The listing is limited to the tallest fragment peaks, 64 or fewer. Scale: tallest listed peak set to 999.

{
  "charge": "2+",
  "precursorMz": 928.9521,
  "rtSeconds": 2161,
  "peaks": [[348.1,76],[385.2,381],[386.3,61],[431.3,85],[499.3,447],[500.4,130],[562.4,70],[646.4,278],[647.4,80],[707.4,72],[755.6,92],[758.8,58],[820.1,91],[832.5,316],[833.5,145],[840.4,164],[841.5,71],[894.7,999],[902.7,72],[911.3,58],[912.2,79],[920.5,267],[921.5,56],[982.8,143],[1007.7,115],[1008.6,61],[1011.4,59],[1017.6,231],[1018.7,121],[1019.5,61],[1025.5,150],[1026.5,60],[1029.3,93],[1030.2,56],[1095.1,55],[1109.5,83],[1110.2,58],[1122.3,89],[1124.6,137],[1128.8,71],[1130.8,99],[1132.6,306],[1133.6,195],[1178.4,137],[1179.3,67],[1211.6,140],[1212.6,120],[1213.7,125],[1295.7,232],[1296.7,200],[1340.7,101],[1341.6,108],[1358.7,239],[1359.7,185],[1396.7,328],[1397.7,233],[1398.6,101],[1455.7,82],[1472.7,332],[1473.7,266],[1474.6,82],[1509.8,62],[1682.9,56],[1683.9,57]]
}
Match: FAEITYN(deam)GQWFNPLR, probability 98%
Molecular formula: C88H121N21O24; Monoisotopic mass: 1855.8893 Da; Share of listed intensity explained: 65%; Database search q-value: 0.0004; Source protein: Argininosuccinate synthase (argG, A0A1H0N1J3); Species: Eubacterium limosum
Fragment annotation: y3 385.2; y4 499.3; y5 646.4; y6 832.5; y8 1017.6; y9 1132.6; y10 1295.7; y11 1396.7; y12 1509.8; y12(2+) 755.6; y13(2+) 820.1; b3 348.1; b5 562.4; b7 840.4; b9 1025.5; b10 1211.6; b11 1358.7; b12 1472.7; b14 1682.9; b6-H2O 707.4; b11-H2O 1340.7; b11-NH3 1341.6; b12-NH3 1455.7; y3 M+1 386.3; y4 M+1 500.4; y5 M+1 647.4; y6 M+1 833.5; b7 M+1 841.5; y8 M+1 1018.7; b9 M+1 1026.5; y9 M+1 1133.6; b10 M+1 1212.6; y10 M+1 1296.7; b11 M+1 1359.7; y11 M+1 1397.7; b12 M+1 1473.7; b14 M+1 1683.9

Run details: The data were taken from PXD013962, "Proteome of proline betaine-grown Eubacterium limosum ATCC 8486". Sample: Eubacterium limosum. Enzyme used for proteolysis: trypsin. Tandem mass spectra were obtained on Orbitrap Fusion. MS2 resolution: low (0.5 m/z tolerance).